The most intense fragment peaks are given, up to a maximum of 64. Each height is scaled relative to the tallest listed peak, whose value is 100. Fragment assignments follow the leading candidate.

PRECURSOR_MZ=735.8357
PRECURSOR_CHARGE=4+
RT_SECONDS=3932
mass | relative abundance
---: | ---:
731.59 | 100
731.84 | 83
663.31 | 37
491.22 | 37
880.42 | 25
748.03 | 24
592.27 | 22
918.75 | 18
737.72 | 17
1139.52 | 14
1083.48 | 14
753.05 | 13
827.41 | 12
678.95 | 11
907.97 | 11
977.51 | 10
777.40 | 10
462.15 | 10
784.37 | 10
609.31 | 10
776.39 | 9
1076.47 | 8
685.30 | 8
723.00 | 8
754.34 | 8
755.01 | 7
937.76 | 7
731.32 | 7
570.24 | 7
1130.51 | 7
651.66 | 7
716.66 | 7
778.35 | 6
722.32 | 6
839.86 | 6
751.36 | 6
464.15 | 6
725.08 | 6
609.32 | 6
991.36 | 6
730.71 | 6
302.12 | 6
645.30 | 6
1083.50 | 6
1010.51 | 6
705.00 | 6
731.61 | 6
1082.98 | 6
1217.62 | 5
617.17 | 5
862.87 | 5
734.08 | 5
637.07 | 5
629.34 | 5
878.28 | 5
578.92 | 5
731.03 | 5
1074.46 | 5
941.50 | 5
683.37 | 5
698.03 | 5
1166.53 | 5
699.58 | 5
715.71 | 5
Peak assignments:
491.22: y(5)
592.27: y(6)
663.31: y(7)
776.39: y(8)
1217.62: y(13)
609.31: y(13)++
880.42: y(25)+++
918.75: y(26)+++
302.12: b(2)
462.15: b(3)
1082.98: b(19)++
722.32: b(19)+++
1139.52: b(20)++
645.30: y(7)-H2O
1074.46: b(19)-NH3++
1130.51: b(20)-H2O++
1166.53: b(21)-NH3++
731.59: precursor-NH3++++
731.84: precursor-NH3++++ isotope
Proposed sequence: WDC[Carbamidomethyl]GDNELHAIQFHPSGSLIATGGSDR
Confidence in the match: highly likely
Monoisotopic mass: 2939.3257 Da
Precursor mass error: -4.1 ppm
Cleavages seen: 8 of 26
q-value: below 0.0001
From protein: Autophagy-related protein 16 domain-containing protein (BJG266_LOCUS32767, A0A818LQY0)
Observed mass: 2939.314 Da
Order not shown by the fragments: G4-H14, P15-L19, G23-R27

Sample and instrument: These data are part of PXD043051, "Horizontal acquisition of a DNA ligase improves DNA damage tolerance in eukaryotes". The sample is from Adineta vaga. The sample: material: whole animal soluble protein extract. Protease: trypsin. Mass spectrometer: timsTOF Pro.